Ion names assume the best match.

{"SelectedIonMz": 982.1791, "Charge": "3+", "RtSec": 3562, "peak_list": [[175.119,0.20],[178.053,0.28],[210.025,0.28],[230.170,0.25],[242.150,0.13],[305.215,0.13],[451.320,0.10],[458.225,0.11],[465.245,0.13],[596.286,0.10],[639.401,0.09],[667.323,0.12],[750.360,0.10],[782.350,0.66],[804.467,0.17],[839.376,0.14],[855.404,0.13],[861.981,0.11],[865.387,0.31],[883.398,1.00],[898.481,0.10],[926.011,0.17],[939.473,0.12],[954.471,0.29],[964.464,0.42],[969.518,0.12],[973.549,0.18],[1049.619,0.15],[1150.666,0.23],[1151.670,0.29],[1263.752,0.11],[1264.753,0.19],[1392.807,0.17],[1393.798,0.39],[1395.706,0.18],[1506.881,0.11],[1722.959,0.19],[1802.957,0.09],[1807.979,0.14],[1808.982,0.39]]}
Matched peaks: {"451.32": "y1 +K[TMTpro]", "639.40": "y3 +TS", "898.48": "y6 +GSD", "969.52": "y7 +A", "750.36": "b5", "305.22": "intact tag"}
Best candidate: [TMTpro]-ADSGDYVC[Carbamidomethyl]K[TMTpro]ASNVAGSDTSK[TMTpro] [90%]
Formula: C105[13C]21H205N27[15N]6O44S
Monoisotopic mass: 2943.5066 Da
Precursor error: +3.0 ppm
Intensity explained: 8%
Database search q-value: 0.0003
Protein match: Titin (Ttn, A2ASS6)
Position in protein: 9299-9318
Species: Mus musculus
Neutral mass: 2943.515 Da
Residues whose order the peaks leave open: A1-D5, Y6-V13, G15-D17, T18-S19

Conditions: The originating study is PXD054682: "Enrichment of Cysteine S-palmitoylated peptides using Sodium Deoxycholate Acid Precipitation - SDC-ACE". Organisms in this study: Acyrthosiphon pisum and Mus musculus. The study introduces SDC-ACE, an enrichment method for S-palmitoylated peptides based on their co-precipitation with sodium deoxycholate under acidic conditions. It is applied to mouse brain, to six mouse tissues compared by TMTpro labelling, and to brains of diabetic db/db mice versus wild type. Conditions of this sample: material: tissue membrane protein fraction (pooled TMT mix of six tissues); tmt channels: kidney, heart, brain, liver, brown adipose tissue, white adipose tissue (2 replicates each), tissue mixture; extract: SDC-ACE enriched de-palmitoylated peptides; method: TMTpro labelling, high pH RP fractionation, Orbitrap Exploris 480, HCD; fraction: high pH fraction 05. The peptides result from digestion with trypsin. Fragmentation by HCD.